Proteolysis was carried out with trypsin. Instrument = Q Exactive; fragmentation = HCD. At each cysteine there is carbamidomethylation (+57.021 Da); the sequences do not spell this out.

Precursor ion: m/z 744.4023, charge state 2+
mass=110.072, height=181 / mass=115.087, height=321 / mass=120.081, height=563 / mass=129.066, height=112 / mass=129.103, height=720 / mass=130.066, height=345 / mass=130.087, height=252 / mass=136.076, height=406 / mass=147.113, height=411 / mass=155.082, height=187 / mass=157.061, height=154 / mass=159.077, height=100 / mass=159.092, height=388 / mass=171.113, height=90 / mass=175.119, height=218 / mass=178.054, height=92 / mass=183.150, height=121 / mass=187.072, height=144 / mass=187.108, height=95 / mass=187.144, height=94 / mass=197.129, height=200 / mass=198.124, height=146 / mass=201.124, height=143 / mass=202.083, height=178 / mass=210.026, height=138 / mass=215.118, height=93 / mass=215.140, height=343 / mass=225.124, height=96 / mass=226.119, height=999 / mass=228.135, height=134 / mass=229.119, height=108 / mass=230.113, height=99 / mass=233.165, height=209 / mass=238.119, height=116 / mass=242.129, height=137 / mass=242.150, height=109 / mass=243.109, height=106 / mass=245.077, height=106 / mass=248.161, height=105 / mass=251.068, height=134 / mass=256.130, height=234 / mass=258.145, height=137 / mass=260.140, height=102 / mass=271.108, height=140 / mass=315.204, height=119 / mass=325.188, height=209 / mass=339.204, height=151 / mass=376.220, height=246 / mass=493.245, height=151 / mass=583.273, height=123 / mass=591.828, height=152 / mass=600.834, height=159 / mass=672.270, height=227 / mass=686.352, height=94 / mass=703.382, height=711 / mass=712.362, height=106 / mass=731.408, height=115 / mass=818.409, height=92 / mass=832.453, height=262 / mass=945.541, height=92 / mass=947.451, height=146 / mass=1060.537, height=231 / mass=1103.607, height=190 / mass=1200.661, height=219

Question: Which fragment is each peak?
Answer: 147.113 = y1+, 376.220 = y3+, 731.408 = y6+, 832.453 = y7+, 945.541 = y8+, 1103.607 = y10+, 1200.661 = y11+, 600.834 = y11++, 129.103 = y1-H2O+, 130.087 = y1-NH3+, 258.145 = y2-NH3+, 591.828 = y11-H2O++, 260.140 = a2+, 238.119 = internal TPG-H2O, 256.130 = internal TPG, 159.092 = Imm-W

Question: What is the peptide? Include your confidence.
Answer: WTPGTLTNQITQK
Reliability: secure, 99%
Competing matches: none in contention

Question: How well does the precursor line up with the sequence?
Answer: The expected m/z is 744.3963, making the error +8.1 ppm.